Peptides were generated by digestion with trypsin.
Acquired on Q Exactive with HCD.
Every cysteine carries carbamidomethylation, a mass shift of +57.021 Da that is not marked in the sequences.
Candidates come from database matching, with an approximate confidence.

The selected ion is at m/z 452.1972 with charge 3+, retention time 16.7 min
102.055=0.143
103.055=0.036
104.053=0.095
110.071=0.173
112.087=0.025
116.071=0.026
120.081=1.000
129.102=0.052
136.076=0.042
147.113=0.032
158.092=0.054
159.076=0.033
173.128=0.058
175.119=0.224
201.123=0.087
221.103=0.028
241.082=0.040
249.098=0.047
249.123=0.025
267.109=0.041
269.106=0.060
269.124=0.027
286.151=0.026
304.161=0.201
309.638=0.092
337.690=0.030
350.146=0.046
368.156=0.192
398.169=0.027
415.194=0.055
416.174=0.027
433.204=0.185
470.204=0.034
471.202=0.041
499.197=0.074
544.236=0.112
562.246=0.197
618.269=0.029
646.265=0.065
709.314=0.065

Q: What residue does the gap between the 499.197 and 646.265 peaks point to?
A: That is a gap of 147.068, so it matches phenylalanine (F) (residue mass 147.068).

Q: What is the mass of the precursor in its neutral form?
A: 1353.570 Da, which is the difference m/z − 1.00728 multiplied by 3.

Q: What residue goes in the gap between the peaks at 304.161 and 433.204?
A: Peak-to-peak difference 129.043; matches glutamate (E), residue mass 129.043.

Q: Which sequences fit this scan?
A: TEHMFFEEER
Reliability: confident, 99%

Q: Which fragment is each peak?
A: 175.119 y(1), 304.161 y(2), 433.204 y(3), 562.246 y(4), 709.314 y(5), 368.156 b(3), 499.197 b(4), 646.265 b(5), 158.092 y(1)-NH3, 286.151 y(2)-H2O, 415.194 y(3)-H2O, 416.174 y(3)-NH3, 544.236 y(4)-H2O, 350.146 b(3)-H2O, 471.202 a(4), 618.269 a(5), 249.098 internal EH-H2O, 267.109 internal EH, 269.106 internal HM, 102.055 imm. E, 104.053 imm. M, 110.071 imm. H, 112.087 imm. R-NH3, 120.081 imm. F

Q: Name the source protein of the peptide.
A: Pyruvate, phosphate dikinase (ppdK, A0AAW4MWJ0, Catenibacterium mitsuokai), residues 563 to 572; number of other genes with the same peptide: 1.

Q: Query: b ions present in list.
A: b3, b4 and b5.

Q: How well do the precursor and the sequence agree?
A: The calculated value is m/z 452.1959, and the resulting error is +2.8 ppm.